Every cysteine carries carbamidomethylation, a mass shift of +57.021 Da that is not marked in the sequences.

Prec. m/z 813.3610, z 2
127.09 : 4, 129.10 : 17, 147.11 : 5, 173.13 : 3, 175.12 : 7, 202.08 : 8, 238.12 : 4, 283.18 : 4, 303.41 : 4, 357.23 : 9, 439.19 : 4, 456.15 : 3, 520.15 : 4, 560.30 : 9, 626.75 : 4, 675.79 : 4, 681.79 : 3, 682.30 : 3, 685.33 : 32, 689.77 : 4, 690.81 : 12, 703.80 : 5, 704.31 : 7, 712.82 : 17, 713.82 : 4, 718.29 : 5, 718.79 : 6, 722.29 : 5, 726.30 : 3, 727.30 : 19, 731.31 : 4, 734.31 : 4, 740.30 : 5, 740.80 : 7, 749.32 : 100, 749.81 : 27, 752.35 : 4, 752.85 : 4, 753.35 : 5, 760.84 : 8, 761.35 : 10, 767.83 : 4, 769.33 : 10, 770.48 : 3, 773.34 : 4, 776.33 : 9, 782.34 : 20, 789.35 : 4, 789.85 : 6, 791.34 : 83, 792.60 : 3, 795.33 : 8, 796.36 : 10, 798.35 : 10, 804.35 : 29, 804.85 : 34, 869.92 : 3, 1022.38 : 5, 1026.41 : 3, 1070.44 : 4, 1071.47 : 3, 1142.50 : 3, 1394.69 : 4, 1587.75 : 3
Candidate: SNPSAVAGNETPGASTK, carrying a calcium ion in place of two protons (+37.947 Da) at an undetermined site
Confidence: 0.35
Measured neutral mass: 1624.707 Da
Fragment matches:
mz,ion
804.85,parent-NH3++
804.35,parent-H2O++
712.82,y15++
129.10,y1-H2O+
761.35,y16-H2O++ M+1
560.30,y6+
760.84,y16-H2O++
202.08,b2+
704.31,y15-NH3++
147.11,y1+
703.80,y15-H2O++
439.19,b5-H2O+
1070.44,y11+

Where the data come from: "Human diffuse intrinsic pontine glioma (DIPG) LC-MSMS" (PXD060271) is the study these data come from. The sample is from Homo sapiens. The sample: material: cells; extract: anti-Flag immunoprecipitation. The digest was prepared with trypsin. Instrument and fragmentation method: Q Exactive HF, HCD.